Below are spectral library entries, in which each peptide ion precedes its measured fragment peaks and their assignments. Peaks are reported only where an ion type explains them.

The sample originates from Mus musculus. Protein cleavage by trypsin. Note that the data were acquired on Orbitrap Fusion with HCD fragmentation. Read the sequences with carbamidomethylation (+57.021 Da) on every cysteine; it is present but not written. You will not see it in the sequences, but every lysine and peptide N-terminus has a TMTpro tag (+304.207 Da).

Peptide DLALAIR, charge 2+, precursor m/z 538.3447
112.087 2 imm R-NH3
157.109 3 y1-H2O
157.134 5 int LA-CO
158.093 8 y1-NH3
175.119 55 y1
185.129 8 int LA
256.166 4 int ALA
271.177 14 y2-NH3
288.204 8 y2
298.213 4 int LAL
305.216 2 whole tag
342.215 8 y3-NH3
359.241 6 y3
369.251 6 int LALA
420.244 16 b1
455.300 3 y4-NH3
472.326 5 y4
533.328 6 b2
543.363 5 y5
604.365 40 b3
656.447 100 y6
689.456 2 a4
717.449 37 b4
788.486 40 b5
Reliability: 98%